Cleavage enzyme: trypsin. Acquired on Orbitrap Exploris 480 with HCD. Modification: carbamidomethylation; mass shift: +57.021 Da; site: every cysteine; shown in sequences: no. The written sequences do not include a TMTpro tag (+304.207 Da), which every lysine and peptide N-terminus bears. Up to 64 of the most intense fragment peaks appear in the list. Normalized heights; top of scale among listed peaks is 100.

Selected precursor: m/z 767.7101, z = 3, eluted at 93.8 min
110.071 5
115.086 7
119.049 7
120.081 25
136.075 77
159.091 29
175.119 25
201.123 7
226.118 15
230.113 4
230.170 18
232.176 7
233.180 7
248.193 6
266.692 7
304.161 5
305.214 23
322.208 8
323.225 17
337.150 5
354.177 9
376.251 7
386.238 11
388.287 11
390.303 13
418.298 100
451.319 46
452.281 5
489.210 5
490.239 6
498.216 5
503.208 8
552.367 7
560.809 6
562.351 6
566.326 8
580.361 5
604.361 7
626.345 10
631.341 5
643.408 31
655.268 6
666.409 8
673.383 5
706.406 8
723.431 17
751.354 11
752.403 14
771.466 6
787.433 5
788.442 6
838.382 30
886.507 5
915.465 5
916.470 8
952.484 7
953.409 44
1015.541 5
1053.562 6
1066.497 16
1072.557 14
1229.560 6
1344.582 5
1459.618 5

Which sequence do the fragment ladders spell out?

Converting the precursor at m/z 767.7101 (3+) to neutral mass gives 2300.108 Da.

y series, reading in from the C-terminus, initial value water plus a proton (19.018):
y1 175.119: +156.101 = R
y2 304.161: +129.042 = E
y3 490.239: +186.078 = W
y5 751.354: +261.115 = a gap (could be F + N, in either order)
y6 838.382: +87.028 = S
y7 953.409: +115.027 = perhaps D
y8 1066.497: +113.088 = L/I
y9 1229.560: +163.063 = Y
y10 1344.582: +115.022 = D
y11 1459.618: +115.036 = perhaps D
MH+ minus the last y ion: 841.50 = residues not identified by this step

b ions in order from the N-terminus, measured from a proton (1.007):
b1 418.298: +417.291 = L/I with the terminal +304.21
b3 643.408: +225.110 = a gap (could be P + Q, in either order)
b4 771.466: +128.058 = Q
b ion 1072.557: +301.091 = a gap (could be D + W, in either order)

Across the two ladders, b 771.466 to the complement of y 1459.618: 71.04 = A

These steps get as far as L[gap 225.110]QA[gap 115.036]DYL[gap 115.027]S[gap 261.115]WER, leaving the gaps open. Each L may be isoleucine.

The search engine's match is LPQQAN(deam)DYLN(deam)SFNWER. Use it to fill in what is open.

225.110 Da is PQ, whose residues add up to 225.111.
115.036 Da is N(deam), whose residues add up to 115.027.
115.027 Da is N(deam), whose residues add up to 115.027.
261.115 Da is FN, whose residues add up to 261.111.
Peptide mass: 2300.103 Da (calculated).

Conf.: fairly high
Fragment ions: imm F at 120.081 | imm Y at 136.075 | imm W at 159.091 | y1 at 175.119 | int(PQ) at 226.118 | y2 at 304.161 | cleaved tag at 305.214 | int(PQQ) at 354.177 | a1 at 390.303 | b1 at 418.298 | y3 at 490.239 | b3 at 643.408 | int(PQQAN(deam)D) at 655.268 | y5 at 751.354 | b4 at 771.466 | y6 at 838.382 | y7 at 953.409 | y8 at 1066.497 | b7 at 1072.557 | y9 at 1229.560 | y10 at 1344.582 | y11 at 1459.618